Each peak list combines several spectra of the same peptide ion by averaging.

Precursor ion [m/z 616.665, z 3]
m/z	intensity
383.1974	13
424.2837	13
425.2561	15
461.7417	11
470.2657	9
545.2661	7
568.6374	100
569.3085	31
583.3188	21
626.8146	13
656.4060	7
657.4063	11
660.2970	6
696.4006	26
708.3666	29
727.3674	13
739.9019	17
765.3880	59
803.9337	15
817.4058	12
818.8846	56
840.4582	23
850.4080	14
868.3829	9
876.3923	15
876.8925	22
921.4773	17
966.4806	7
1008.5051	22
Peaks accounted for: 568.6374: y16 3+ | 765.3880: y7 | 708.3666: y6 | 696.4006: PQLLML internal | 840.4582: b8 | 1008.5051: y10 | 583.3188: PQLLM internal | 739.9019: y14 2+ | 921.4773: y9 | 425.2561: y3 | 803.9337: y15 2+ | 727.3674: b7 | 383.1974: y7 2+ | 626.8146: y12 2+ | 966.4806: b10-H2O
Peptide call: GSPQLLMLSGVGPADHLR
P(correct): 0.99
Runners-up: none found
Chemical formula: C80H134N24O24S

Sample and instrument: In terms of species, the sample is from Zea mays. The fragments were produced by CID.